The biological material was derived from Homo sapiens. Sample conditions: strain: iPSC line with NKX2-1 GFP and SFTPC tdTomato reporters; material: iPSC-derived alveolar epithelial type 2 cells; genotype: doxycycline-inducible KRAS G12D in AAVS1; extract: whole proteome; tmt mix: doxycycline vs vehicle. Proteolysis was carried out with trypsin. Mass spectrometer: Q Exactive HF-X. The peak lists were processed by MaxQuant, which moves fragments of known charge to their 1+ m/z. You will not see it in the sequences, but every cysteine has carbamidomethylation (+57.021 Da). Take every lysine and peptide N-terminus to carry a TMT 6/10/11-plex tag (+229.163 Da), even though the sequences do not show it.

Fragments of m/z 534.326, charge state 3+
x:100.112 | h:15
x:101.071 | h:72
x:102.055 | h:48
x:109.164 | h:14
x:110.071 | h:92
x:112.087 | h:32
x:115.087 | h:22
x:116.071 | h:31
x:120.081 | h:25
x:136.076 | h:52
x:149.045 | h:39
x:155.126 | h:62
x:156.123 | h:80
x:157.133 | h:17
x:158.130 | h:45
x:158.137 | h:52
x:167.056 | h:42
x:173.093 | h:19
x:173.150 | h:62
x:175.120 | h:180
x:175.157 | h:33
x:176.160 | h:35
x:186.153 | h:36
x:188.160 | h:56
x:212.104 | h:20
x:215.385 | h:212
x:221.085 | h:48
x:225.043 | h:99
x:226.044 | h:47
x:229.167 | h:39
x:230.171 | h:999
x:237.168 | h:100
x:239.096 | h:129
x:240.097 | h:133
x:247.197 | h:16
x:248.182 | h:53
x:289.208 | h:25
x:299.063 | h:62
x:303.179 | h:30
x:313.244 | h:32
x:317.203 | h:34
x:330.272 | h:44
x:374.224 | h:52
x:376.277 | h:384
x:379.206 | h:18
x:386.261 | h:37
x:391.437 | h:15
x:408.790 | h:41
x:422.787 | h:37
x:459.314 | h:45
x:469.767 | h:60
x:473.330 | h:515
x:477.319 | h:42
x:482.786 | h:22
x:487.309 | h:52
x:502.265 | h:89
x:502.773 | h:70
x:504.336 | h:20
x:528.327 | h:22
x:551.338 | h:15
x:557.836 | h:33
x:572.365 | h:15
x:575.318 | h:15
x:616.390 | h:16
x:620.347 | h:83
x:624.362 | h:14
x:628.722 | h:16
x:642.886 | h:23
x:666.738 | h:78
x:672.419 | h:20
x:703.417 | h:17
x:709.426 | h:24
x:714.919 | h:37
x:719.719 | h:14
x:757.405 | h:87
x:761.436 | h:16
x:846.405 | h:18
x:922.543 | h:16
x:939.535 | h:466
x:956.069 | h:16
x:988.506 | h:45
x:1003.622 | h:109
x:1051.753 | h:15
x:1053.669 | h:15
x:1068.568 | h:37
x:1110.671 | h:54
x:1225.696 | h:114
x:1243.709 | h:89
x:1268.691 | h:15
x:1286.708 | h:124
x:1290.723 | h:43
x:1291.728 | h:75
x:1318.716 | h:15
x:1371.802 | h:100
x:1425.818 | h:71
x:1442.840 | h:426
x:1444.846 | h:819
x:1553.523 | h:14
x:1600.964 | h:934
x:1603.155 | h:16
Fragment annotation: 102.055 is E immonium, 110.071 is H immonium, 230.171 is intact tag, 289.208 is a1, 317.203 is b1, 374.224 is b2, 376.277 is y1, 379.206 is y4 2+, 422.787 is b4 2+, 459.314 is a3, 487.309 is b3, 528.327 is prec-H2O 3+, 557.836 is y5 2+, 620.347 is y3, 642.886 is y7 2+, 757.405 is y4, 1110.671 is b6, 1225.696 is b7, 1600.964 is prec
Shortlist:
#1 SGLKHEDK (probable)
PTMs: only the fixed ones | Elemental formula: C62[13C]12H124N15[15N]3O20 | Monoisotopic mass: 1599.9553 Da | Share of listed intensity explained: 35% | Bonds covered: 7 of 7 | From protein: SERPINE1 mRNA-binding protein 1 (SERBP1, Q8NC51) | Species: Homo sapiens | Neutral mass: 1599.956 Da